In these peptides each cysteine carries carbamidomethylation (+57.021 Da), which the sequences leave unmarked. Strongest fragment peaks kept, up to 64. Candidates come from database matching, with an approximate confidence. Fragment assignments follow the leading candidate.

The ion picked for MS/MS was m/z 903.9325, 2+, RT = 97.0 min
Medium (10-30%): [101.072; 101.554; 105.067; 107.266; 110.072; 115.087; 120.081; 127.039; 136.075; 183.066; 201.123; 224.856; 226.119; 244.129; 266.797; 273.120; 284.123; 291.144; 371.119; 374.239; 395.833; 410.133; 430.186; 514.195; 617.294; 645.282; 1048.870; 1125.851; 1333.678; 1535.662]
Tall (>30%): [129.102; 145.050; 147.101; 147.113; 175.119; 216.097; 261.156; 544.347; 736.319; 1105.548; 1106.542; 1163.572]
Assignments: y_1 = 147.113 | y_2 = 261.156 | y_3 = 374.239 | y_5 = 544.347 | y_10 = 1105.548 | b_2 = 216.097 | b_3 = 273.120 | b_7 = 645.282 | y_1-H2O = 129.102 | y_2-NH3 = 244.129 | b_4-NH3 = 371.119 | b_6-H2O = 514.195 | int. PGE = 284.123 | Q immonium = 101.072 | Y immonium = 136.075
First choice: SQGDSGLGPGEYDGLLNK
Match confidence: 0.90
Competing matches: none found
Formula: C76H119N21O30
From protein: Uncharacterized protein (CHLRE_10g432770v5, A0A2K3D9Z2)
Position in protein: 187-204

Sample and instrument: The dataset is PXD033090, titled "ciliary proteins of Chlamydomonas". This sample is of Chlamydomonas reinhardtii origin. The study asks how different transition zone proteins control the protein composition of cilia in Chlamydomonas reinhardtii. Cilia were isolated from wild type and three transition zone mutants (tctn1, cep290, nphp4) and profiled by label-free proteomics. Sample details: strain: 21gr (CC-1690, mt+); genotype: wild type; material: cilia. For digestion, trypsin was used. Tandem mass spectra were obtained on Q Exactive HF by means of HCD fragmentation.